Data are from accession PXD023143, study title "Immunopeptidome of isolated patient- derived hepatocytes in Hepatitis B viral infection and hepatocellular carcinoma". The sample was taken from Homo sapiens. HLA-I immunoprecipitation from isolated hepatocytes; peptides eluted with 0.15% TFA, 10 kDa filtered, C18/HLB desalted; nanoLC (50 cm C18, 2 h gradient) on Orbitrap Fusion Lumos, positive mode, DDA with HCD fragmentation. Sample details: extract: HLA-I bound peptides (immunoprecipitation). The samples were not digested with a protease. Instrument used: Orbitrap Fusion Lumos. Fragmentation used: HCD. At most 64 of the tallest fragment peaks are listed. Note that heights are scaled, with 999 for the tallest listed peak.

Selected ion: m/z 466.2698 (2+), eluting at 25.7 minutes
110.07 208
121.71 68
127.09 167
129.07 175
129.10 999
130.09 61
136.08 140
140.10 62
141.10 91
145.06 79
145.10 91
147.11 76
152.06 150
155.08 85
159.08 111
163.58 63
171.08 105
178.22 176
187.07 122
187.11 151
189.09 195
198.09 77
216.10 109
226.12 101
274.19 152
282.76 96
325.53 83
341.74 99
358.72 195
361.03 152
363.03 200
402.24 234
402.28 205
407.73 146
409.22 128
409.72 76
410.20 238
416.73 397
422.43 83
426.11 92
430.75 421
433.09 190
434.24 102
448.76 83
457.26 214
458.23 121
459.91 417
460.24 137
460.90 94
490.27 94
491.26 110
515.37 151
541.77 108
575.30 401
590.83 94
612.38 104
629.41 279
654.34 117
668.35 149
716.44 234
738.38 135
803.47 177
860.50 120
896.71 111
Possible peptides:
1. AGSSNLKRV 99%
Mods: none | Calculated mass: 930.5247 Da | Mass error: +0.4 ppm | Bond coverage: 8 of 8 | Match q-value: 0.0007 | Protein match: Aldehyde dehydrogenase, mitochondrial (ALDH2, P05091) | Position in protein: 274-282 | Taxon: Homo sapiens
What each peak is: 129.07 b2+ | 198.09 b3-H2O+ | 216.10 b3+ | 274.19 y2+ | 358.72 y6++ | 402.24 y7++ | 402.28 y3+ | 407.73 b8++ | 430.75 y8++ | 457.26 parent-H2O++ | 515.37 y4+ | 612.38 y5-NH3+ | 629.41 y5+ | 716.44 y6+ | 803.47 y7+ | 860.50 y8+